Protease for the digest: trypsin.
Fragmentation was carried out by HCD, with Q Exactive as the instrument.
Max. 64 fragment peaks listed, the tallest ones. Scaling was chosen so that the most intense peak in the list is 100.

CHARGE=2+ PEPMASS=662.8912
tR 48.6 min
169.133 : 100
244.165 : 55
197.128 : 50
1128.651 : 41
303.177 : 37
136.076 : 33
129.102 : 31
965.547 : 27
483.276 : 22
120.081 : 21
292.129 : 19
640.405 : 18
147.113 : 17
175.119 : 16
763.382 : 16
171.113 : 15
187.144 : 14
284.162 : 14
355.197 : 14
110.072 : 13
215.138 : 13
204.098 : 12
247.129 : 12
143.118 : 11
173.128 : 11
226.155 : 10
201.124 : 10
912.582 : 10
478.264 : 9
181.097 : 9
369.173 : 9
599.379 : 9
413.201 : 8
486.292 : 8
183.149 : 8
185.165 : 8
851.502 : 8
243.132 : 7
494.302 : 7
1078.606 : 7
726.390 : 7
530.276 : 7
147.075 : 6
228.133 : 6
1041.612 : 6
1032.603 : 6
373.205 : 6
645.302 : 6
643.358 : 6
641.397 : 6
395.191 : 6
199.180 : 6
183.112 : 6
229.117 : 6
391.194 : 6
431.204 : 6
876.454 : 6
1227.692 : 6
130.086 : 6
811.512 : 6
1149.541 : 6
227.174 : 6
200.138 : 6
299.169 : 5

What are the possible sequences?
{"PVSETLVIIEPK": "confident, 99%"}

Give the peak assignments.
129.102 -> y1-H2O, 130.086 -> y1-NH3, 147.113 -> y1, 169.133 -> a2, 197.128 -> b2, 226.155 -> y2-H2O, 244.165 -> y2, 284.162 -> b3, 355.197 -> y3-H2O, 373.205 -> y3, 395.191 -> b4-H2O, 413.201 -> b4, 486.292 -> y4, 599.379 -> y5, 726.390 -> b7, 912.582 -> y8, 1041.612 -> y9, 1128.651 -> y10

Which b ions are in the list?
b2, b3, b4 and b7.

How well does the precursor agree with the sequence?
Error in ppm: +2.2 (calculated m/z 662.8898).

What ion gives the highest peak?
That's a2 at m/z 169.133, in other words the first 2 residues (PV), charge 1+, minus CO.